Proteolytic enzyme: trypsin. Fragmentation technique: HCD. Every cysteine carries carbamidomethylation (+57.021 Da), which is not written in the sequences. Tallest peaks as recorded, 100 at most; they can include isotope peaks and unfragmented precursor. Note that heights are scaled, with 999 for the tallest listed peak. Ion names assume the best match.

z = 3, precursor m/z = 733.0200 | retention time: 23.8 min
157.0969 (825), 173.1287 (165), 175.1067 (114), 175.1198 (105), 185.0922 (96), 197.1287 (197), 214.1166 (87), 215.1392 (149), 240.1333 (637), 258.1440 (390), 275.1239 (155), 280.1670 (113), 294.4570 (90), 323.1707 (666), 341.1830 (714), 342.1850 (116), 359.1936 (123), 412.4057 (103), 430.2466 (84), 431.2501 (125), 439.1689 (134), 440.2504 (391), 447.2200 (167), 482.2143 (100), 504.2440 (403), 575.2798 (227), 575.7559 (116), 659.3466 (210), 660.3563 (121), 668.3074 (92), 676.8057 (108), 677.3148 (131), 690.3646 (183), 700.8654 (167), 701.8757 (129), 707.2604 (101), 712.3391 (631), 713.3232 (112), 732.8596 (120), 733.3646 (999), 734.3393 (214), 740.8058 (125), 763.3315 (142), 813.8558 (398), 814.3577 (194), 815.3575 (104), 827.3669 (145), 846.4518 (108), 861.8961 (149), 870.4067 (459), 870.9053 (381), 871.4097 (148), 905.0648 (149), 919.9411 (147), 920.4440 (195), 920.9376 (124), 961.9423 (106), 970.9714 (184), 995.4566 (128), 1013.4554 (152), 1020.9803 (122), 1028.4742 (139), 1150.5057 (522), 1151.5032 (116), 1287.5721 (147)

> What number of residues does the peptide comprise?
Length: 19 residues.

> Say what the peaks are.
447.2200 (y4) | 504.2440 (y5 +G) | 575.2798 (y6 +A) | 712.3391 (y7 +H) | 827.3669 (y8 +D) | 1013.4554 (y9 +W) | 1150.5057 (y10 +H) | 575.7559 (y10++) | 1287.5721 (y11 +H) | 763.3315 (y13++ +TH) | 813.8558 (y14++ +T) | 870.4067 (y15++ +L) | 919.9411 (y16++ +V) | 1020.9803 (y18++ +TT) | 157.0969 (b1 +(+43.01)-L) | 258.1440 (b2 +T) | 359.1936 (b3 +T) | 861.8961 (y15-NH3++) | 961.9423 (y17-NH3++) | 240.1333 (b2-H2O) | 341.1830 (b3-H2O) | 440.2504 (b4-H2O) | 197.1287 (internal LT-H2O) | 215.1392 (internal LT) | 275.1239 (internal HH) | 342.1850 (b3-H2O isotope) | 814.3577 (y14++ isotope) | 870.9053 (y15++ isotope) | 871.4097 (y15++ 2nd isotope) | 920.4440 (y16++ isotope) | 920.9376 (y16++ 2nd isotope) | 1151.5032 (y10 isotope)

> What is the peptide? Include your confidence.
- (+43.01)-LTTVLTTHHHWDHAGGNEK - 0.99

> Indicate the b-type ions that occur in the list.
b1, b2 and b3.

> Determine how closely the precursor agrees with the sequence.
The theoretical value, m/z 733.0226, yields a relative error of -3.6 ppm.

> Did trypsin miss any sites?
No missed sites.

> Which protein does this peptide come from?
Hydroxyacylglutathione hydrolase, mitochondrial (HAGH, Q16775), residues 95 to 113.